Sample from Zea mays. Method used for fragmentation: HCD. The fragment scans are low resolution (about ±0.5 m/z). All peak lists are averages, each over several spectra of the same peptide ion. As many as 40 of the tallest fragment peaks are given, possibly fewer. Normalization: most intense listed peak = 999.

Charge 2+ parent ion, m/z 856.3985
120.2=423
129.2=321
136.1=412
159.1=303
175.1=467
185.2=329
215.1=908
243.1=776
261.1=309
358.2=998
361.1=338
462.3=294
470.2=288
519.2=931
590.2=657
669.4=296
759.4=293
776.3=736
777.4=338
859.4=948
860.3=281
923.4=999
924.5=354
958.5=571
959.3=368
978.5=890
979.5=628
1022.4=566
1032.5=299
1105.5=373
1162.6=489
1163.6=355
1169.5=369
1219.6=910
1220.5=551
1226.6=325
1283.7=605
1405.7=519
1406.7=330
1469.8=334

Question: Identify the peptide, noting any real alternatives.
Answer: IEDAGGFVM[Oxidation]WAGTWR
Probability correct: 99%

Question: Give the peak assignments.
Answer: 175.1 y1; 361.1 y2; 519.2 y4; 590.2 y5; 776.3 y6; 923.4 y7; 1022.4 y8; 1169.5 y9; 1226.6 y10; 1283.7 y11; 243.1 b2; 358.2 b3; 759.4 y6-NH3; 215.1 a2; 462.3 y3 or y7^2+; 159.1 imm W; 777.4 y6 13C; 924.5 y7 13C

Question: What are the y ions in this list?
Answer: y1, y2, y4, y5, y6, y7, y8, y9, y10 and y11.

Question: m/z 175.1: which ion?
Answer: Assignment for m/z 175.1: y1, i.e. the last residue (R), charge 1+.

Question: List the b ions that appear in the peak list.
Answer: b2 and b3.

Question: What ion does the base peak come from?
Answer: You are looking at y7 at m/z 923.4, which corresponds to the last 7 residues (MWAGTWR), charge 1+.